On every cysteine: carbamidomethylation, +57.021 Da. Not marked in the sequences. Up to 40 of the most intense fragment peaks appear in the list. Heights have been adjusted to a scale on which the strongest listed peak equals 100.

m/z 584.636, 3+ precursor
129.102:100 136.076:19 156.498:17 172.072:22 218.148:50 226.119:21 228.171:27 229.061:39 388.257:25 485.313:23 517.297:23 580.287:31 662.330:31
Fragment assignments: 218.148: y2 +AK | 388.257: y4 +GI | 517.297: y5 +E | 172.072: b2 +NG | 580.287: b6 | 129.102: y1-H2O | 662.330: b7-NH3
Candidate peptides:
  NGVTHAVVDNDLEGIAK, very likely, 90%
Elemental formula: C74H122N22O27
Monoisotopic mass: 1750.8850 Da
Share of listed intensity explained: 66%
Backbone bonds with an ion: 5 of 16
Neutral mass: 1750.886 Da

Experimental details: The analysed material came from Caenorhabditis elegans. The study asks how C. elegans encodes a learned salt concentration, and seeks neuronal targets of the kinase PKC-1. Neuron-specific proteins were biotinylated by pan-neuronal TurboID and enriched with streptavidin. Total and phosphopeptide profiles were then compared between pkc-1 loss-of-function mutants and worms expressing gain-of-function pkc-1 pan-neuronally, in triplicate. Young adult worms sonicated in PTS buffer; biotinylated proteins enriched on streptavidin agarose; reduced, alkylated, trypsin digested, detergent removed, C18 desalted. Sample details: material: whole animals, neuronal proteins labelled by TurboID; genotype: pkc-1(nj3) loss of function; pan-neuronal TurboID; time: young adult; extract: streptavidin-enriched proteins, total peptides. Digestion was done with trypsin. Instrument = Q Exactive HF; fragmentation = HCD.